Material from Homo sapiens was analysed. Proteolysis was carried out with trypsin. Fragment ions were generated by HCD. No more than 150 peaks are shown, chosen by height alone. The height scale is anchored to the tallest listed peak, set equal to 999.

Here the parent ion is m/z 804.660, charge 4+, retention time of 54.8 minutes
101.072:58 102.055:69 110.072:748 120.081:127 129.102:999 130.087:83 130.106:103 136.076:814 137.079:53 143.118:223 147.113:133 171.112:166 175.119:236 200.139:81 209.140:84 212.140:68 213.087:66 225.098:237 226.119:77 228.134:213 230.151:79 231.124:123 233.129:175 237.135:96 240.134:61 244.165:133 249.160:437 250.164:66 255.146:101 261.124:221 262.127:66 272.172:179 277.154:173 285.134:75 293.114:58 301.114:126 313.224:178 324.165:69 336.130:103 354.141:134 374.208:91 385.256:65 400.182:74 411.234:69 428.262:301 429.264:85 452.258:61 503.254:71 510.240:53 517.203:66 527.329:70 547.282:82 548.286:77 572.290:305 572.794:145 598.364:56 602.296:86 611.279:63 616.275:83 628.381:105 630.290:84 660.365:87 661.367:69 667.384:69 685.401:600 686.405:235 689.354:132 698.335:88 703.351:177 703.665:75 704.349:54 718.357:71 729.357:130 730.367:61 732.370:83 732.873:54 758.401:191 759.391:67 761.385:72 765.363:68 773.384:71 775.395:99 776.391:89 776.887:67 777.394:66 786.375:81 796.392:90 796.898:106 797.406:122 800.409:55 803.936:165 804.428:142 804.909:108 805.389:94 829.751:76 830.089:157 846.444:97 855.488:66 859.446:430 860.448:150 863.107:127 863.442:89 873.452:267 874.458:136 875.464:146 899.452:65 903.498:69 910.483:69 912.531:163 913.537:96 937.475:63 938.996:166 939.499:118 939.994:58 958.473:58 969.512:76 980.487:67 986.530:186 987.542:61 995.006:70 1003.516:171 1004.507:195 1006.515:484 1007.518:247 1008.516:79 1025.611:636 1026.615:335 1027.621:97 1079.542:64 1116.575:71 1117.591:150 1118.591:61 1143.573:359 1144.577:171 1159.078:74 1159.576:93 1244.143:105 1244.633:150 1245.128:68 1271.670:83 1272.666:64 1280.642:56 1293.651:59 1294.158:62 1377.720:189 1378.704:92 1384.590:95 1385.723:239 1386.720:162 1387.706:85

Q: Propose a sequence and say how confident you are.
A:
* IYESHVGISSHEGKVASYKHFTC[Carbamidomethyl]NVLPR - 99%

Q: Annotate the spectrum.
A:
y1 175.119
y2 272.172
y3 385.256
y5 598.364
y6 758.401
y7 859.446
y8 1006.515
y9 1143.573
y9(2+) 572.290
y10 1271.670
y12(2+) 761.385
y13(2+) 796.898
y14(2+) 846.444
y15(2+) 910.483
y16(2+) 938.996
y17(2+) 1003.516
y20(2+) 1159.078
y22(2+) 1244.143
y22(3+) 829.751
y25(3+) 937.475
y26(3+) 980.487
y27(4+) 776.391
b2 277.154
b5 630.290
b6 729.357
b7 786.375
y2-17 255.146
y17-17(2+) 995.006
a2 249.160
a5 602.296
int SHV 324.165
int ESH-18 336.130
int ESH 354.141
int YESH 517.203
E immonium 102.055
H immonium 110.072
F immonium 120.081
Y immonium 136.076
Y immonium isotope 137.079
a2 isotope 250.164
y9(2+) isotope 572.794
b6 isotope 730.367
y13(2+) isotope 797.406
y22(3+) isotope 830.089
y7 isotope 860.448
y16(2+) isotope 939.499
y16(2+) 2nd isotope 939.994
y8 isotope 1007.518
y8 2nd isotope 1008.516
y9 isotope 1144.577
y20(2+) isotope 1159.576
y22(2+) isotope 1244.633
y22(2+) 2nd isotope 1245.128
y10 isotope 1272.666